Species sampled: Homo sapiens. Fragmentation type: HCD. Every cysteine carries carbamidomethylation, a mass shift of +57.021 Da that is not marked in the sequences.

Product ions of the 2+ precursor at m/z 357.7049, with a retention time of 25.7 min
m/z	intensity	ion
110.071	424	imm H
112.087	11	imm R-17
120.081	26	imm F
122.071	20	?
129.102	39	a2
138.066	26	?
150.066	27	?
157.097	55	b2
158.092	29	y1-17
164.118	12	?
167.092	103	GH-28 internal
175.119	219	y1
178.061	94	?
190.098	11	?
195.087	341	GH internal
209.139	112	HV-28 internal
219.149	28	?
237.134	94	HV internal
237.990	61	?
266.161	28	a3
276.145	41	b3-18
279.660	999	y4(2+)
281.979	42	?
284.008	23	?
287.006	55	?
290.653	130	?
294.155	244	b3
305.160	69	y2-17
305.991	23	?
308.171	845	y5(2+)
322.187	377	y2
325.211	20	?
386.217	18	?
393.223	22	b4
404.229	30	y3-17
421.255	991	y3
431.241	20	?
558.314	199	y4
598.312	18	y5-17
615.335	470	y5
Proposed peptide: VGHVFR, 0.99
Modifications: none; Formula: C33H51N11O7; Calculated monoisotopic mass: 713.3973 Da; Mass error: -2.9 ppm; Intensity explained: 90%; Bonds covered: 5 of 5